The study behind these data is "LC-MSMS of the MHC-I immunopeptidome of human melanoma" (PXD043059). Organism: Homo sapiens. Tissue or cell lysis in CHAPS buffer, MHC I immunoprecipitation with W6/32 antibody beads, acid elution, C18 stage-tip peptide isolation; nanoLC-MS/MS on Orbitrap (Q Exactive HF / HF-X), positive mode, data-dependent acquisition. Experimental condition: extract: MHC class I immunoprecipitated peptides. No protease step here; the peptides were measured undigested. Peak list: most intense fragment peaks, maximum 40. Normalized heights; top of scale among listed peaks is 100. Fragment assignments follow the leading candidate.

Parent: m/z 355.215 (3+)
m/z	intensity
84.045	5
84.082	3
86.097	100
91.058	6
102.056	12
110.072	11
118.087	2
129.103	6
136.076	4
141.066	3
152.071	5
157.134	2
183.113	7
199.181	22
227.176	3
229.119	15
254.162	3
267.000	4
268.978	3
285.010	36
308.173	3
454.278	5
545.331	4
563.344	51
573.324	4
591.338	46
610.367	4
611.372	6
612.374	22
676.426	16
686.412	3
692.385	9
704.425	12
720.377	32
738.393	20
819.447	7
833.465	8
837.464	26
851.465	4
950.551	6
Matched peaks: y5 = 610.367 | b2 +PR = 254.162 | b4 +IS = 454.278 | b5 +H = 591.338 | b6 +E = 720.377 | b7 +V = 819.447 | y2-H2O = 227.176 | b5-H2O = 573.324 | a5 = 563.344 | a6 = 692.385 | immonium E-H2O = 84.045 | immonium L/I = 86.097 | immonium E = 102.056 | immonium H = 110.072
Best hit: PRISHEVLL - 0.99
Molecular formula: C48H82N14O13
Calculated monoisotopic mass: 1062.6186 Da
Cleavages seen: 5 of 8
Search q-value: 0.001
Protein: WD repeat-containing protein 81 (WDR81, Q562E7)
Protein's organism: Homo sapiens
Measured neutral mass: 1062.623 Da
Stretches of unproven order: P1-R2, I3-S4